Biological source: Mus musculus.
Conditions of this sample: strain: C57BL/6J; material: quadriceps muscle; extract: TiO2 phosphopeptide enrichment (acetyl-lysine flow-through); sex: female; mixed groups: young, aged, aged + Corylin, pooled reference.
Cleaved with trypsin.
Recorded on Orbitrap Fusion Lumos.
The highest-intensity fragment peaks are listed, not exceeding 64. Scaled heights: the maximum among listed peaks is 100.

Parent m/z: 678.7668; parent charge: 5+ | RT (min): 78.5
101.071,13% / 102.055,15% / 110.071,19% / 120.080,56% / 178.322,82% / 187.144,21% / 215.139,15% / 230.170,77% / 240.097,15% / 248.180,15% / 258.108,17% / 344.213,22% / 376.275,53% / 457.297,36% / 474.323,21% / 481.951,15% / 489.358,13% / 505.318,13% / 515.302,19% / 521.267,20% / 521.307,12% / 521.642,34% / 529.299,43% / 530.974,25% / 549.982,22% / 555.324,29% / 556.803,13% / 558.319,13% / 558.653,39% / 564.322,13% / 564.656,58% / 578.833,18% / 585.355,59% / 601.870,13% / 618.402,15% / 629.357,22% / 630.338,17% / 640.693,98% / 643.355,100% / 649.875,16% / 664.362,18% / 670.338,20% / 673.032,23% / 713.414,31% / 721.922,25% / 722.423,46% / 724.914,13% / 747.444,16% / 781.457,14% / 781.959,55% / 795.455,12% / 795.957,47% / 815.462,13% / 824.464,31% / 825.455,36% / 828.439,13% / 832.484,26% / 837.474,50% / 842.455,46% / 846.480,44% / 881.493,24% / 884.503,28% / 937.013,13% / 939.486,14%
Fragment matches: y1+ (376.275) | y2+ (505.318) | y3+ (618.402) | y4+ (747.444) | y5+ (884.503) | y13++ (881.493) | b1+ (344.213) | b2+ (457.297) | b3+ (585.355) | b4+ (713.414) | b5+ (842.455) | internal-AEG-H2O (240.097) | internal-AEG (258.108) | Q immonium (101.071) | E immonium (102.055) | H immonium (110.071) | whole tag (230.170)
Suggested sequence: (tmt)-NLQQEISDLTEQIAEGGK(lac)HIHELEK(tmt)
Estimated confidence: moderate, 65%
Precursor neutral mass: 3388.798 Da